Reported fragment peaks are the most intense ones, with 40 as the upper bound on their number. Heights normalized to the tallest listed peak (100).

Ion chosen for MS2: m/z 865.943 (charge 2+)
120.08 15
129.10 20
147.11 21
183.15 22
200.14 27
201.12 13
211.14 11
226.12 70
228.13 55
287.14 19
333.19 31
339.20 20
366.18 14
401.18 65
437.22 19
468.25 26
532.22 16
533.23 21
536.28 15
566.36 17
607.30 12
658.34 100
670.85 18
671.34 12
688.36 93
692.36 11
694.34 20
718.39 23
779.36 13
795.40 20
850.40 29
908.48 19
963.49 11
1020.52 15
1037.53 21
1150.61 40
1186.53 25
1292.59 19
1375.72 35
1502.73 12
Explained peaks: no ion series assigned
Sequences that fit: no peptide assigned
Neutral mass: 1729.871 Da

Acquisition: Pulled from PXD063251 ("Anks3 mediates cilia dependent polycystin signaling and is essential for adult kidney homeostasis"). The sample was prepared from Mus musculus. Conditions of this sample: strain: Pkd1 flox/flox; Pax8rtTA; TetOCre; material: primary kidney cell culture; extract: anti-Anks3 immunoprecipitate, 75 kDa gel band. The protein sample was treated with trypsin for digestion. Instrument for these spectra: Q Exactive Plus.